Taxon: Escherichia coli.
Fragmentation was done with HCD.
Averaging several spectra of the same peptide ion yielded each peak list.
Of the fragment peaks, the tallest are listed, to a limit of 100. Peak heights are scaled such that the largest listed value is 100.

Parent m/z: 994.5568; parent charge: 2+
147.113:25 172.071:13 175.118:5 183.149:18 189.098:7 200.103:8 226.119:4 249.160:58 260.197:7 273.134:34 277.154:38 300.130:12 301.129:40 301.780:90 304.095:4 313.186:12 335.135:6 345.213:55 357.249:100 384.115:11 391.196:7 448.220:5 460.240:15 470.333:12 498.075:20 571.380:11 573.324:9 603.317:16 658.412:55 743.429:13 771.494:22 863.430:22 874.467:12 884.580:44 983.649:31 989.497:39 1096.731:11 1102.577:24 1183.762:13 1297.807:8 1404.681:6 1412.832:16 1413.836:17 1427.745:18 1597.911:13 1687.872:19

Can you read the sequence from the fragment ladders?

Converting the precursor at m/z 994.5568 (2+) to neutral mass gives 1987.099 Da.

y series from the C-terminal end, starting value H2O + H+ (19.018):
y1 147.113: +128.095 = K
y2 260.197: +113.084 = L/I
y3 357.249: +97.052 = P
y4 470.333: +113.084 = L/I
y5 571.380: +101.047 = T
y6 658.412: +87.032 = S
y7 771.494: +113.082 = L/I
y8 884.580: +113.086 = L/I
y9 983.649: +99.069 = V
y10 1096.731: +113.082 = L/I
y11 1183.762: +87.031 = S
y12 1297.807: +114.045 = N
y13 1412.832: +115.025 = D
y15 1597.911: +185.079 = maybe A + N, or G + Q; order not shown
Step from the last y ion to MH+: 390.20 = an open gap

Stepping through the b ions from the N-terminus, beginning from a proton (1.007):
b2 277.154: +276.147 = maybe L/I + Y; order not shown
b3 391.196: +114.042 = N
b4 448.220: +57.024 = G

From b 448.220, y 1412.832 and the neutral mass: 128.06 = Q

These steps get as far as [276.147 Da]NGQDNSLVLLSTLPLK, leaving the gaps open. L = Leu or Ile.

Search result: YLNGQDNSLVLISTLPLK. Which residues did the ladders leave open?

- YL: calculated 276.147, observed 276.147
Its calculated mass is 1987.099 Da, and the precursor gives 1987.099.

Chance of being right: 0.99
Annotation: 147.113 [y1] | 260.197 [y2] | 357.249 [y3] | 470.333 [y4] | 571.380 [y5] | 658.412 [y6] | 771.494 [y7] | 884.580 [y8] | 983.649 [y9] | 1096.731 [y10] | 1183.762 [y11] | 1297.807 [y12] | 1412.832 [y13] | 1597.911 [y15] | 277.154 [b2] | 391.196 [b3] | 448.220 [b4] | 249.160 [a2] | 172.071 [internal-NG] | 300.130 [internal-NGQ] | 1413.836 [y13 isotope]